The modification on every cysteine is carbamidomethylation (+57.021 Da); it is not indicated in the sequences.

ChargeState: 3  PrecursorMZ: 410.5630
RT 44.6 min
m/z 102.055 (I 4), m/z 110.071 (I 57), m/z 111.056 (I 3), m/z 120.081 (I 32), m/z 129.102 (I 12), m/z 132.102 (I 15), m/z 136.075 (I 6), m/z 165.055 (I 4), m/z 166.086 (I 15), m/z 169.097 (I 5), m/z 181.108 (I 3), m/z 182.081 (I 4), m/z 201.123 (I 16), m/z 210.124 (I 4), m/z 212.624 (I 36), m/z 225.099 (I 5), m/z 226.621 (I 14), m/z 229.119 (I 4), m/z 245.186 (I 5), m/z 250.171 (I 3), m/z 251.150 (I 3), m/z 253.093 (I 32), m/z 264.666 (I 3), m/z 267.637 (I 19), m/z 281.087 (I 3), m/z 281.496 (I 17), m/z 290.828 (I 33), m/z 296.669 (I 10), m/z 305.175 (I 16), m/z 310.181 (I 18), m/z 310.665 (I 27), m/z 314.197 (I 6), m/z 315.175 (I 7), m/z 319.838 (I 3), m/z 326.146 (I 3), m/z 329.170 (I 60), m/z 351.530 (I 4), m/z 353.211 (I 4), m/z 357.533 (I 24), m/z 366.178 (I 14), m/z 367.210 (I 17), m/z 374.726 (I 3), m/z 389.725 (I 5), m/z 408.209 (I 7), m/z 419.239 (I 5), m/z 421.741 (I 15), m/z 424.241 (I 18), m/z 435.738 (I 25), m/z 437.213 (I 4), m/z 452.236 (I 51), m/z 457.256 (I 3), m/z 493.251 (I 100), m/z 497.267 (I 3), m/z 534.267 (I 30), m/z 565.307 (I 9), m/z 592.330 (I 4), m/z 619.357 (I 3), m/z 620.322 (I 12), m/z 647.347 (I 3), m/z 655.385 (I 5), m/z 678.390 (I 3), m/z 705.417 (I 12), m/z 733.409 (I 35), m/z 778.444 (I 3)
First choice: RGTHPAIHDIL [99%]
Elemental formula: C54H88N18O15
Monoisotopic mass: 1228.6677 Da
Mass error: -0.4 ppm
Explained intensity: 57%
Cleavages seen: 7 of 10
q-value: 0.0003
Protein's organism: Homo sapiens
Observed mass: 1228.667 Da
Peptide ends: one end was not made by the enzyme
Stretches of unproven order: R1-T3, P5-A6
What each peak is:
m/z 102.055 (I 4) unassigned, m/z 110.071 (I 57) immonium H, m/z 111.056 (I 3) unassigned, m/z 120.081 (I 32) unassigned, m/z 129.102 (I 12) unassigned, m/z 132.102 (I 15) y1, m/z 136.075 (I 6) unassigned, m/z 165.055 (I 4) unassigned, m/z 166.086 (I 15) unassigned, m/z 169.097 (I 5) internal PA, m/z 181.108 (I 3) unassigned, m/z 182.081 (I 4) unassigned, m/z 201.123 (I 16) internal DI-CO, m/z 210.124 (I 4) unassigned, m/z 212.624 (I 36) unassigned, m/z 225.099 (I 5) internal HD-CO, m/z 226.621 (I 14) b4 2+, m/z 229.119 (I 4) internal DI, m/z 245.186 (I 5) y2, m/z 250.171 (I 3) unassigned, m/z 251.150 (I 3) internal IH, m/z 253.093 (I 32) internal HD, m/z 264.666 (I 3) unassigned, m/z 267.637 (I 19) unassigned, m/z 281.087 (I 3) unassigned, m/z 281.496 (I 17) unassigned, m/z 290.828 (I 33) unassigned, m/z 296.669 (I 10) unassigned, m/z 305.175 (I 16) unassigned, m/z 310.181 (I 18) unassigned, m/z 310.665 (I 27) b6 2+, m/z 314.197 (I 6) unassigned, m/z 315.175 (I 7) b3, m/z 319.838 (I 3) unassigned, m/z 326.146 (I 3) unassigned, m/z 329.170 (I 60) unassigned, m/z 351.530 (I 4) unassigned, m/z 353.211 (I 4) unassigned, m/z 357.533 (I 24) unassigned, m/z 366.178 (I 14) internal IHD, m/z 367.210 (I 17) b7 2+, m/z 374.726 (I 3) unassigned, m/z 389.725 (I 5) y7 2+, m/z 408.209 (I 7) unassigned, m/z 419.239 (I 5) internal HPAI, m/z 421.741 (I 15) unassigned, m/z 424.241 (I 18) a4, m/z 435.738 (I 25) b8 2+, m/z 437.213 (I 4) internal AIHD, m/z 452.236 (I 51) b4, m/z 457.256 (I 3) unassigned, m/z 493.251 (I 100) b9 2+, m/z 497.267 (I 3) y4, m/z 534.267 (I 30) internal PAIHD, m/z 565.307 (I 9) unassigned, m/z 592.330 (I 4) a6, m/z 619.357 (I 3) unassigned, m/z 620.322 (I 12) b6, m/z 647.347 (I 3) internal PAIHDI, m/z 655.385 (I 5) unassigned, m/z 678.390 (I 3) unassigned, m/z 705.417 (I 12) a7, m/z 733.409 (I 35) b7, m/z 778.444 (I 3) y7

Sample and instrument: The biological source of the sample is Homo sapiens. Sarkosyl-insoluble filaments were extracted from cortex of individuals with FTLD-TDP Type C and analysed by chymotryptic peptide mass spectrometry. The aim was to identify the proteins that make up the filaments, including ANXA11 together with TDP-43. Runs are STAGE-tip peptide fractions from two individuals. The sample: material: prefrontal cortex, sarkosyl-insoluble filament extract; clinical group: FTLD-TDP type C; extract: sarkosyl-insoluble, chymotrypsin digest; fraction: 3. The peptides come from proteins digested with chymotrypsin. Setup: Q Exactive Plus, HCD.